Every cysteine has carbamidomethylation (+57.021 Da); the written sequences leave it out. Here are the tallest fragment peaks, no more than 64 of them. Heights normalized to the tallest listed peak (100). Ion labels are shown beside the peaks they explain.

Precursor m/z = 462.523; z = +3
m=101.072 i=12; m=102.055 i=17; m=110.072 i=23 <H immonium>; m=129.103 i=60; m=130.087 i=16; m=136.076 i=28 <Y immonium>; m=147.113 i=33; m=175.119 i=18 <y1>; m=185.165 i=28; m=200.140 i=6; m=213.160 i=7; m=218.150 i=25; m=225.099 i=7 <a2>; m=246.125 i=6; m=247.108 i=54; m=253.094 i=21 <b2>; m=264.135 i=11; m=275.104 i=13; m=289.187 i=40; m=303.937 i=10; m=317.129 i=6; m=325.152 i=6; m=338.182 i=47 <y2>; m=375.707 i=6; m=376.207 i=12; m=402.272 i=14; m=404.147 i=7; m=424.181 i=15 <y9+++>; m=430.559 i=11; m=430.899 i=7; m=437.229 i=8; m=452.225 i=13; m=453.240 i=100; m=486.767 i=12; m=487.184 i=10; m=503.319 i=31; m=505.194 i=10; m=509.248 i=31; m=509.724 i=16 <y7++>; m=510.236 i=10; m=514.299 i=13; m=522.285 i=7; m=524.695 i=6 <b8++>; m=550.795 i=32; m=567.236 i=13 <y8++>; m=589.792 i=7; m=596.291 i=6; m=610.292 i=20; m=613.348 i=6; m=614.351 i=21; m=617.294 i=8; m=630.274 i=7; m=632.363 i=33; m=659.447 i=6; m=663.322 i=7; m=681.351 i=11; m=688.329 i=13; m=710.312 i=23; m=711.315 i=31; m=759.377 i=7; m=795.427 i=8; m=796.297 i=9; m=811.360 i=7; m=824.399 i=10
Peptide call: DHDYRDMDYR, probability 0.90
Modified residues: none | Elemental formula: C57H80N18O21S | Explained intensity: 17% | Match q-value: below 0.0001 | From protein: RNA-binding protein 10 (Rbm10, Q99KG3) | Residues: 33-42 | Protein's organism: Mus musculus

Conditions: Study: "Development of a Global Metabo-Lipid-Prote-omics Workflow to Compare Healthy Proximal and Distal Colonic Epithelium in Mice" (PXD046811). Organism(s): Mus musculus. Experimental condition: genotype: wild type; health: healthy. Peptides were generated by digestion with trypsin. Mass spectrometer Q Exactive HF-X, fragmentation HCD.